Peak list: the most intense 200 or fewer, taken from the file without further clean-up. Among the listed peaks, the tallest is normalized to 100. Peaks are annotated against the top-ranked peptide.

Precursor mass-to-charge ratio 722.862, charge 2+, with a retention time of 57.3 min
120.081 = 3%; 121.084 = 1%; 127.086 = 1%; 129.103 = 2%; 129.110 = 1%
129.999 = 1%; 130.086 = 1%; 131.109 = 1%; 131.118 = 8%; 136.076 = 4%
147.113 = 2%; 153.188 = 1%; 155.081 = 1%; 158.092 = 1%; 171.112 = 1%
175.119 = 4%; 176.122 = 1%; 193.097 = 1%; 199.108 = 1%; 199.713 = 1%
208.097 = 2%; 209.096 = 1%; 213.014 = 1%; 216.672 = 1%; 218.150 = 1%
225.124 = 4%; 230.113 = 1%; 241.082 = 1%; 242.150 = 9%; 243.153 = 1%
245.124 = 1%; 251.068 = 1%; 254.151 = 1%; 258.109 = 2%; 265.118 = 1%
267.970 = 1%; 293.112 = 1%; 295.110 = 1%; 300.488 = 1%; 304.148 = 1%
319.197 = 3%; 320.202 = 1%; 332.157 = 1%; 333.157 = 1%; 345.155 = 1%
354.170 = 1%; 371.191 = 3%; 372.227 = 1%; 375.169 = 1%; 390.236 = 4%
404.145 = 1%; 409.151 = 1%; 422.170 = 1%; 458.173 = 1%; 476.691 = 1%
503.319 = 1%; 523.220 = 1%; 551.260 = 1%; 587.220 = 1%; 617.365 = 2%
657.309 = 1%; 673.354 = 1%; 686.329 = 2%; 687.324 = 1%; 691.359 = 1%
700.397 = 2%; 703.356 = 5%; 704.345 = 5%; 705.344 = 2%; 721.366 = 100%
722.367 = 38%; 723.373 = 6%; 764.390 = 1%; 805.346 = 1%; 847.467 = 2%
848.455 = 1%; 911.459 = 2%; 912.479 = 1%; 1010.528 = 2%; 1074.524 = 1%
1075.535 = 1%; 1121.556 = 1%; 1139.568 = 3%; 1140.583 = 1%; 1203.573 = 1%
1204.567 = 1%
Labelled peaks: 120.081 imm. F, 121.084 imm. F+i, 129.103 y_1-H2O, 130.086 y_1-NH3, 136.076 imm. Y, 147.113 y_1, 218.150 y_2, 225.124 b_2-NH3, 230.113 internal-QE-CO, 242.150 b_2, 243.153 b_2+i, 258.109 internal-QE, 265.118 internal-EY-CO, 293.112 internal-EY, 295.110 internal-FM[+15.9949], 319.197 y_3, 320.202 y_3+i, 354.170 b_3-NH3, 371.191 b_3, 372.227 y_4-H2O, 375.169 internal-M[+15.9949]NI, 390.236 y_4, 409.151 internal-FM[+15.9949]N, 458.173 internal-YFM[+15.9949], 503.319 y_5, 587.220 internal-EYFM[+15.9949], 617.365 y_6, 657.309 y_11-H2O²⁺, 700.397 y_7-CH4SO, 764.390 y_7, 847.467 y_8-CH4SO, 911.459 y_8, 1010.528 y_9-CH4SO, 1074.524 y_9, 1075.535 y_9+i, 1139.568 y_10-CH4SO, 1203.573 y_10, 1204.567 y_10+i
Putative peptide: LQEYFM[+15.9949]NIATAK (almost certain, 99%)
Molecular formula: C65H101N15O20S
Calculated mass: 1443.7068 Da
Protein match: 3-hydroxyacyl-CoA dehydrogenase (GCM10007049_11080, A0A918PRJ7)
Location: 650-661
Organism: Echinicola pacifica
Measured neutral mass: 1443.709 Da

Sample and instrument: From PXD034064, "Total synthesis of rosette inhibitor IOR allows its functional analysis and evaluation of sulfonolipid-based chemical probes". Proteins were digested with trypsin.